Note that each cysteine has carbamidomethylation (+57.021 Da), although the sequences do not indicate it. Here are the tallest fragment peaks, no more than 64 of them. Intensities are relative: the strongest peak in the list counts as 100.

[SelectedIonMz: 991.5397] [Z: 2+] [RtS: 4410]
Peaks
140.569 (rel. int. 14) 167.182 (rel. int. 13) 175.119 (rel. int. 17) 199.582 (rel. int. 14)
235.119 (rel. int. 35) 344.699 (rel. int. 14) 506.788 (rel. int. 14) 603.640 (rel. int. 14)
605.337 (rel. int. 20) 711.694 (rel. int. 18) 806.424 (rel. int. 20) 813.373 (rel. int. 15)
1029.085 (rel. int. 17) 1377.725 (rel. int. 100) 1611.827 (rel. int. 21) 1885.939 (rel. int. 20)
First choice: GLLSPHPLLQLSYTATDR
Confidence: 60%
Other contenders: nothing close
Precursor neutral mass: 1981.065 Da
Peak annotations: 175.119: y1, 235.119: internal-PH, 605.337: b6, 806.424: y14++, 813.373: y7, 1377.725: y12, 1611.827: y14

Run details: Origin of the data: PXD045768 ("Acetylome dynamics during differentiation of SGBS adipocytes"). The sample was prepared from Homo sapiens. The proteins were cleaved with trypsin. For these measurements the instrument was Q Exactive HF.